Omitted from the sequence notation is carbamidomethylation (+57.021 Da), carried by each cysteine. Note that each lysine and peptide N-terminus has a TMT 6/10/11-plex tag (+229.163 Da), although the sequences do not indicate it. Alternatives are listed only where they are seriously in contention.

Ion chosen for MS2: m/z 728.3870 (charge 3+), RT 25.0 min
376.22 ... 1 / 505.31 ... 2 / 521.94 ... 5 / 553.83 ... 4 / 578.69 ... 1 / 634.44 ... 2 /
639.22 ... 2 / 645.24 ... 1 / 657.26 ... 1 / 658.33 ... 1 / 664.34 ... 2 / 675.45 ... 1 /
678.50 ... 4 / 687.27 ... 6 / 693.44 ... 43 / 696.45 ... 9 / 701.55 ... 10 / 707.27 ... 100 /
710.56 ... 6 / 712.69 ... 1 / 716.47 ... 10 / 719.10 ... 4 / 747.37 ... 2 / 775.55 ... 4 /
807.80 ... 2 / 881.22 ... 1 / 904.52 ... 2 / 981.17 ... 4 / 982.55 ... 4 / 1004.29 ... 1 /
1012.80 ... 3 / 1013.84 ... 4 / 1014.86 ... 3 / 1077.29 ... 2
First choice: QM[Oxidation]EKDNSELEEK
Assignment confidence: 90%
Alternative assignments: n/a
Elemental formula: C83[13C]12H158N19[15N]3O33S
Monoisotopic mass: 2182.1396 Da
Precursor error: -0.2 ppm
Precursor neutral mass: 2182.139 Da
Stretches of unproven order: Q1-D5, N6-E8, L9-K12
Annotation:
553.83 → b5(2+)
719.10 → b8(2+)
747.37 → y4

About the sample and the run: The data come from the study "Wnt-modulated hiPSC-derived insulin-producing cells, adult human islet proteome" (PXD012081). Source species: Homo sapiens. The sample: run type: fraction series; material: hiPSC-derived pancreatic endocrine cells and adult pancreatic islets (mixed in TMT pool); extract: basic pH reversed-phase peptide fraction. Proteolytic enzyme: trypsin. Spectra were recorded on Orbitrap Fusion using CID fragmentation. Fragment tolerance: 0.5 m/z.